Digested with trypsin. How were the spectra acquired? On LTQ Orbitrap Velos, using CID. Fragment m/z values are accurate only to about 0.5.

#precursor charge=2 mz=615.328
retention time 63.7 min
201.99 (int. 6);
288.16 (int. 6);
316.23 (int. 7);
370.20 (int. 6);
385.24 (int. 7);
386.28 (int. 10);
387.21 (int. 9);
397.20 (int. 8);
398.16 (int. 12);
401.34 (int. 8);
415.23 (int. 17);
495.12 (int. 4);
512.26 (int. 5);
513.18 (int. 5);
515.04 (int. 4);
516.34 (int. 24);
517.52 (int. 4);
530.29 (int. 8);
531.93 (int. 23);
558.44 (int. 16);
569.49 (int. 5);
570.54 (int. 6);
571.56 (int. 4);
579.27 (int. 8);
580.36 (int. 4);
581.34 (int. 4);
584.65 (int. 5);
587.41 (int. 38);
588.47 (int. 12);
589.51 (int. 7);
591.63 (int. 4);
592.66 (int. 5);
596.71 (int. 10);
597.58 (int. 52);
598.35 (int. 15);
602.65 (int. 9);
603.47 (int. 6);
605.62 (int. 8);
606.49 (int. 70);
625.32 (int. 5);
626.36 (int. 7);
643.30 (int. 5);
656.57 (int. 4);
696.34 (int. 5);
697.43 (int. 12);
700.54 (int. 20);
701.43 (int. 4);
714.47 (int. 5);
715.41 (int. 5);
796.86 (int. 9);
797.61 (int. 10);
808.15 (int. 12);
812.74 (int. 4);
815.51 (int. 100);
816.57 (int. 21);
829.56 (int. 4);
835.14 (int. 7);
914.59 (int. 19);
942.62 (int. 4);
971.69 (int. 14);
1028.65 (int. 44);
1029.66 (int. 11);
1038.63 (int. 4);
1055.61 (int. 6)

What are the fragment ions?
401.34 (y3) | 516.34 (y4) | 587.41 (y5) | 700.54 (y6) | 815.51 (y7) | 914.59 (y8) | 971.69 (y9) | 1028.65 (y10) | 515.04 (y10(2+)) | 558.44 (y11(2+)) | 201.99 (b2) | 316.23 (b4) | 415.23 (b5) | 530.29 (b6) | 643.30 (b7) | 714.47 (b8) | 829.56 (b9) | 942.62 (b10) | 1055.61 (b11) | 569.49 (y5-18) | 397.20 (b5-18) | 398.16 (b5-17) | 512.26 (b6-18) | 625.32 (b7-18) | 626.36 (b7-17) | 696.34 (b8-18) | 697.43 (b8-17) | 1038.63 (b11-17) | 606.49 (precursor-18(2+)) | 517.52 (y4 isotope) | 588.47 (y5 isotope) | 701.43 (y6 isotope) | 816.57 (y7 isotope) | 1029.66 (y10 isotope)

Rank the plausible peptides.
NSGGVDLADLLR
Estimated confidence: very strong
Close rivals: none in contention

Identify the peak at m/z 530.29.
mz=530.29; ion=b6; description=the first 6 residues (NSGGVD), charge 1+

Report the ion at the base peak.
The ion y7 gives the peak at m/z 815.51; it corresponds to the last 7 residues (DLADLLR), charge 1+.

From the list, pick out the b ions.
b2, b4, b5, b6, b7, b8, b9, b10 and b11.

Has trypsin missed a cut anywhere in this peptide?
No, none.